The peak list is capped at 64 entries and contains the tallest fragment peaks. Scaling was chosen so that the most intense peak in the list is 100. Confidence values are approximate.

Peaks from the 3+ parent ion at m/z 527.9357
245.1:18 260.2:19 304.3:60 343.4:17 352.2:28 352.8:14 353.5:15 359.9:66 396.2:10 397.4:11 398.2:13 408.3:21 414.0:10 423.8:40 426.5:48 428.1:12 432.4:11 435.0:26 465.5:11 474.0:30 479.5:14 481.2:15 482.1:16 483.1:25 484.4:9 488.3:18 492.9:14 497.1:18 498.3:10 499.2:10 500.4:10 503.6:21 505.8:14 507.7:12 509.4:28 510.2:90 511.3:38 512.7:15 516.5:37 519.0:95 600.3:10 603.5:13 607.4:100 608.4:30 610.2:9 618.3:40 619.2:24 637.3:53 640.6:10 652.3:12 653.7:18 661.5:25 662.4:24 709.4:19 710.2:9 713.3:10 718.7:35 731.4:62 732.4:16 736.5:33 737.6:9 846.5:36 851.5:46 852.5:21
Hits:
1. C[Propionamide]KEEGIDEPLHIK 0.70
2. other 0.30
Precursor neutral mass: 1580.785 Da
Peak identities:
260.2 y2
397.4 y3
607.4 y5
304.3 y5(2+)
736.5 y6
851.5 y7
426.5 y7(2+)
640.6 y11(2+)
618.3 b5
731.4 b6
846.5 b7
423.8 b7(2+)
488.3 b8(2+)
718.7 b12(2+)
600.3 b5-H2O
713.3 b6-H2O
608.4 y5 isotope
732.4 b6 isotope
737.6 y6 isotope
852.5 y7 isotope

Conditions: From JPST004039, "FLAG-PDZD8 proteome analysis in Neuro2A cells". Source species: Mus musculus. Experimental condition: strain: Neuro2A; material: cells; extract: anti-FLAG immunoprecipitate. The protease used was trypsin. The instrument in this experiment was LTQ Orbitrap. Fragment m/z values are accurate only to about 0.5.